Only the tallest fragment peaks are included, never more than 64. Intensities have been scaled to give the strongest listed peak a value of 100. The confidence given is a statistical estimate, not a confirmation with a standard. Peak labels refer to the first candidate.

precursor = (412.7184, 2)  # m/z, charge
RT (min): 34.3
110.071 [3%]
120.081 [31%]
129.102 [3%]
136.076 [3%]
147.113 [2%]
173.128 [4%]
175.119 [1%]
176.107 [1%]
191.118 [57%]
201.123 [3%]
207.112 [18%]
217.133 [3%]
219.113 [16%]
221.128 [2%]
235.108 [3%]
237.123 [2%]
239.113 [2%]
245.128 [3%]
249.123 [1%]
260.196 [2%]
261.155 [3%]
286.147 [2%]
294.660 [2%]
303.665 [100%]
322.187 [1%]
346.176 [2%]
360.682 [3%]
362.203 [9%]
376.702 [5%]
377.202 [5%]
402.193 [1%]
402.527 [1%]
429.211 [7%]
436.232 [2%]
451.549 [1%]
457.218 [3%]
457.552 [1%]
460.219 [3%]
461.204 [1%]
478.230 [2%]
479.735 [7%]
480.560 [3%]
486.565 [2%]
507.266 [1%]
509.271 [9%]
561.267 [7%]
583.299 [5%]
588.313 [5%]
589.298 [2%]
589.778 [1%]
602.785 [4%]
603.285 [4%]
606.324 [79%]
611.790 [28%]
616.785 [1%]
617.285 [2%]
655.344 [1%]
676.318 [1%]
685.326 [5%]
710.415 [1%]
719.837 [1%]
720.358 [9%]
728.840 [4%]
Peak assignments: 303.665 [y5^2+]; 606.324 [y5]; 191.118 [a2]; 120.081 [immonium F]; 219.113 [b2]; 362.203 [y3]; 509.271 [y4]; 377.202 [y6^2+]; 588.313 [y5-H2O]; 129.102 [y1-H2O]; 245.128 [internal FP]; 460.219 [internal PFTN]; 217.133 [internal FP-CO]; 261.155 [y2]; 589.298 [y5-NH3]; 346.176 [internal PFT]; 147.113 [y1]; 221.128 [internal FT-CO]; 294.660 [y5-H2O^2+]; 249.123 [internal FT]
Sequence: AFPFTNK (99%)
Modifications: none; Monoisotopic mass: 823.4228 Da; Mass error: -0.7 ppm; Share of listed intensity explained: 68%; Cleavages seen: 6 of 6; Measured neutral mass: 823.422 Da; Residues whose order the peaks leave open: none

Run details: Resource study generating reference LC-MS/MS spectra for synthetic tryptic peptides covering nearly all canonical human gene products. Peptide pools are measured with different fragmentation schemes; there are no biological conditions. Sample details: run type: standard. Peptides were fragmented with HCD. Material: synthetic peptides.